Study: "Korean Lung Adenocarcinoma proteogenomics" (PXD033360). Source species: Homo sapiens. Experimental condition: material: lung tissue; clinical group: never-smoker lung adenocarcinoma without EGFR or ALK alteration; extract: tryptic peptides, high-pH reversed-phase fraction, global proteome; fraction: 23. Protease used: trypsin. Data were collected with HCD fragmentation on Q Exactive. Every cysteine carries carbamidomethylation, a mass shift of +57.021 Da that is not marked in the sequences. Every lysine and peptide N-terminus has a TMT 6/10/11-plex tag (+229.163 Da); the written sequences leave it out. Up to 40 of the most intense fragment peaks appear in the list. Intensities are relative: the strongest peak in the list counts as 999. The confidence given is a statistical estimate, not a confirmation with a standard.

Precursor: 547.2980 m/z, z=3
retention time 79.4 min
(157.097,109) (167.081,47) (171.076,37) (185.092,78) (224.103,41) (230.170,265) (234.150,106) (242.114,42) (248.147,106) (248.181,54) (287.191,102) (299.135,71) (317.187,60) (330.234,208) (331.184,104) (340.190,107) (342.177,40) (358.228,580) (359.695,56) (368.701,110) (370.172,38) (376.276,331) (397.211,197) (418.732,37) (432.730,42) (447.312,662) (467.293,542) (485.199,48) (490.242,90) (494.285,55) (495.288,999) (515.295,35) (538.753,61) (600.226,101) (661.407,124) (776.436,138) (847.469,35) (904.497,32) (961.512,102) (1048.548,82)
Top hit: GAHPSGGADDVAK (almost certain)
Mods: only the fixed ones | Calculated monoisotopic mass: 1638.8731 Da | Precursor error: -0.6 ppm | Species: Homo sapiens | Measured neutral mass: 1638.872 Da | Order taken from the database: D10-V11
Peak identities: 495.288 is b3+; 447.312 is y2+; 358.228 is b2+; 467.293 is a3+; 376.276 is y1+; 230.170 is tag ion; 330.234 is a2+; 397.211 is b7++; 776.436 is y5+; 661.407 is y4+; 368.701 is b6++; 157.097 is internal PS-CO; 340.190 is b5++; 248.147 is b3++; 331.184 is b5-H2O++; 961.512 is y8+; 287.191 is b1+; 490.242 is b9++; 1048.548 is y9+; 185.092 is internal PS; 299.135 is internal PSGG; 538.753 is b10-H2O++; 359.695 is b6-H2O++; 485.199 is internal PSGGAD; 167.081 is internal PS-H2O; 432.730 is b8++; 242.114 is internal PSG; 224.103 is internal PSG-H2O; 370.172 is internal PSGGA; 847.469 is y6+; 904.497 is y7+